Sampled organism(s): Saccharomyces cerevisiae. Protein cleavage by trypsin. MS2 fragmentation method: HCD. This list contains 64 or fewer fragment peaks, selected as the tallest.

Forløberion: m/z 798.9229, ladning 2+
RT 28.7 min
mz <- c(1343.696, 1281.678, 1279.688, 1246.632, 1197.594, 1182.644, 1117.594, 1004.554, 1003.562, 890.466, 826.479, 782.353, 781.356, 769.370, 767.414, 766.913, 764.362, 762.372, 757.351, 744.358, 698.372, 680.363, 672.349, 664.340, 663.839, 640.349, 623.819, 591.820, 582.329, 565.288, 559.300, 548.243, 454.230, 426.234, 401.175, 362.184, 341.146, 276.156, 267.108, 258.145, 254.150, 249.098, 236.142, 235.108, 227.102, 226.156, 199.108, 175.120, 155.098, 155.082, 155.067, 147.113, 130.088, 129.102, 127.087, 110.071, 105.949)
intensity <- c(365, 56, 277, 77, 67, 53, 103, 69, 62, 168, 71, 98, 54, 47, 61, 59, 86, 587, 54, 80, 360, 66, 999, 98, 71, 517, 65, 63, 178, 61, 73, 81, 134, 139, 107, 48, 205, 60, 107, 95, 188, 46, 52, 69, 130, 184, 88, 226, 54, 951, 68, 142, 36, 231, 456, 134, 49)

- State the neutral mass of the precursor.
  The calculation (m/z − 1.00728) × 2 returns 1595.831 Da.

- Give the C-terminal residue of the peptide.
  K (lysine).

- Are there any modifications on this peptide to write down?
  Yes, this peptide carries oxidation on M11.

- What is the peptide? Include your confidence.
  1) GPVPENLKPLM[Oxidation]EEK (confidence 99%)

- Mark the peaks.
  672.35 is y11^2+, 155.08 is b2, 762.37 is y6, 640.35 is y11-CH4SO^2+, 127.09 is a2, 1343.70 is y11, 698.37 is y6-CH4SO, 1279.69 is y11-CH4SO, 129.10 is y1-H2O, 341.15 is int(PEN), 254.15 is b3, 226.16 is a3, 582.33 is int(PENLK), 890.47 is y7, 147.11 is y1, 454.23 is int(PENL), 227.10 is int(PE), 1117.59 is y9, 664.34 is y11-NH3^2+ isotope, 258.15 is y2-H2O, 199.11 is int(PE-CO), 744.36 is y6-H2O, 1246.63 is y10, 559.30 is y9^2+, 663.84 is y11-NH3^2+, 623.82 is y10^2+, 591.82 is y10-CH4SO^2+, 276.16 is y2, 1182.64 is y10-CH4SO, 236.14 is b3-H2O, 130.09 is y1-NH3

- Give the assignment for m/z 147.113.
  The peak at m/z 147.113 is assigned to y1, which represents the last residue (K), charge 1+.

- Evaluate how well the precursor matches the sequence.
  Calc. m/z 798.9187, error +5.2 ppm.

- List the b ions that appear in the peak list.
  b2 and b3.